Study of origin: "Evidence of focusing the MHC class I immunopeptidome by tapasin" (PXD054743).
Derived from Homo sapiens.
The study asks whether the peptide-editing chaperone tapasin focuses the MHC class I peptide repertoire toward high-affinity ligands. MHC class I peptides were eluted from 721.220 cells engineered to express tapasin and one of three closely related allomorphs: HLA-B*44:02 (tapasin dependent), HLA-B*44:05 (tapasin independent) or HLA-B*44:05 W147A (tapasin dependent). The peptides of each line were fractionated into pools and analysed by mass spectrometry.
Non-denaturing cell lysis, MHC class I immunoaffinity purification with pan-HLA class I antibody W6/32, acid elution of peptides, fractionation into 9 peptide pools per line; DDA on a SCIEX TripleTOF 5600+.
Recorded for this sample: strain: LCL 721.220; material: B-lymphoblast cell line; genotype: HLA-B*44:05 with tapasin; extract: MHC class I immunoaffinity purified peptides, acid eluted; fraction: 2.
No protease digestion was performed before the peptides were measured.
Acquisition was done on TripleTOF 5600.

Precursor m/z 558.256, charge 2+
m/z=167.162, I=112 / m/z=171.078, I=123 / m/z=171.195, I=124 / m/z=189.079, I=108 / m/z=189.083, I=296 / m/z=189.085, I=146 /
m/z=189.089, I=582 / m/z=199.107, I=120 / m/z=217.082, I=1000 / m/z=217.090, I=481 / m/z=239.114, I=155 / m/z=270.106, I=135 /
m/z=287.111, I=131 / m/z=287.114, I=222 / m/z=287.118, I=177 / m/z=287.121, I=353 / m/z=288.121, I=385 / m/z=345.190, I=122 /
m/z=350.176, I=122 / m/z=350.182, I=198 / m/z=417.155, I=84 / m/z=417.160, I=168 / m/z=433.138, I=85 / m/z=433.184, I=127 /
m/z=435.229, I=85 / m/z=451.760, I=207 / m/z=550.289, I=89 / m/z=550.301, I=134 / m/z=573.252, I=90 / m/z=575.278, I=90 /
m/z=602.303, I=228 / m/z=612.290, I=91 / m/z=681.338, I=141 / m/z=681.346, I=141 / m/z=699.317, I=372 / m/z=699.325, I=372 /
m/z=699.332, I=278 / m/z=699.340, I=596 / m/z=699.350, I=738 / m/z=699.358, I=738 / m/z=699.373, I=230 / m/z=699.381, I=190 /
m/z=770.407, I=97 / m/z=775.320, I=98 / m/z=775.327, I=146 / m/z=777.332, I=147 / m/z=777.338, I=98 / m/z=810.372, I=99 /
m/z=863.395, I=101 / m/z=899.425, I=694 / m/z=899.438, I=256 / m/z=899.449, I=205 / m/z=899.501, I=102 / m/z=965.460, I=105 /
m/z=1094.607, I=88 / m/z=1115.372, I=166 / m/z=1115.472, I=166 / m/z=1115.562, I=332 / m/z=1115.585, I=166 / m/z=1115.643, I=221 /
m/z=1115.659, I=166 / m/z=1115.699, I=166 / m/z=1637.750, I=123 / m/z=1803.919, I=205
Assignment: SEAEPTLTHM
Certainty: confident, 99%
Chemical formula: C46H74N12O18S; Monoisotopic mass: 1114.4965 Da; Observed mass: 1114.497 Da; Order not shown by the fragments: S1-E2, T6-T8, H9-M10
Peak identities: a2 189.085 | b2 217.082 | b3-H2O 270.106 | y2 287.118 | b3 288.121 | y6++ 350.176 | b4 417.160 | PTLTH internal 550.301 | y5 602.303 | y6-H2O 681.338 | y6 699.350 | y7-H2O 810.372 | y8 899.425